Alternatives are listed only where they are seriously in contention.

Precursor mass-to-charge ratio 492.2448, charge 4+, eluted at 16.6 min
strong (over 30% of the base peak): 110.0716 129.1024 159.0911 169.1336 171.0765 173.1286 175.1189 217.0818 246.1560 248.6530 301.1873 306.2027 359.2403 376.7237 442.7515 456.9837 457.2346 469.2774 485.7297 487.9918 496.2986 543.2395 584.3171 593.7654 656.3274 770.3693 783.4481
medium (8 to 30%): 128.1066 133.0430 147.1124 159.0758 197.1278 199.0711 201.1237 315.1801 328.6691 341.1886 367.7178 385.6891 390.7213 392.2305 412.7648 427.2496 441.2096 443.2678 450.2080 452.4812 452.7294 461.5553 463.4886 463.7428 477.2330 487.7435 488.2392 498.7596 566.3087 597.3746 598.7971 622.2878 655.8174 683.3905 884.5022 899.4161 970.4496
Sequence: (+26)-DGTRKPVTDAENC(cam)HLAR (highly likely, 85%); else anything else (less likely, 15%)
PTMs: an acetaldehyde adduct on the N-terminus and carbamidomethylation on C13
Mass error: +0.7 ppm
Backbone bonds with an ion: 14 of 16
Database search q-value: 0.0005
From protein: Serotransferrin (TF, Q29443)
Organism: Bos taurus
Fragment annotation: 110.0716 -> Imm-H; 133.0430 -> Imm-C(cam); 159.0758 -> internal-GT; 169.1336 -> internal-PV-CO; 171.0765 -> a2+; 173.1286 -> internal-VT-CO; 175.1189 -> y1+; 197.1278 -> internal-PV; 199.0711 -> b2+; 201.1237 -> internal-VT; 217.0818 -> internal-TD; 246.1560 -> y2+; 248.6530 -> y4++; 315.1801 -> internal-GTR; 328.6691 -> y5++; 341.1886 -> b6++; 359.2403 -> y3+; 385.6891 -> y6++; 390.7213 -> b7++; 441.2096 -> y7-H2O++; 450.2080 -> y7++; 456.9837 -> y16++++; 457.2346 -> y16++++ isotope; 461.5553 -> y12+++; 485.7297 -> y8++; 487.7435 -> parent-H2O++++; 487.9918 -> parent-NH3++++; 488.2392 -> parent-NH3++++ isotope; 496.2986 -> y4+; 498.7596 -> b9++; 543.2395 -> y9++; 566.3087 -> b5-H2O+; 584.3171 -> b5+; 593.7654 -> y10++; 598.7971 -> b11++; 655.8174 -> b12++; 656.3274 -> y5+; 770.3693 -> y6+; 899.4161 -> y7+; 970.4496 -> y8+

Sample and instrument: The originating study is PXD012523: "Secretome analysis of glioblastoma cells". Species of origin: Homo sapiens. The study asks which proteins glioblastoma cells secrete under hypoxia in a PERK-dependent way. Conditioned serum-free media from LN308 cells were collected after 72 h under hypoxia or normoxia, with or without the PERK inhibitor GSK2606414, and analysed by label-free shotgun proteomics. Conditions of this sample: strain: LN308 glioblastoma cell line; material: conditioned medium (secretome); medium: serum-free DMEM; extract: ethanol-precipitated proteins, tryptic digest. For digestion, trypsin was used. Setup: Q Exactive, HCD.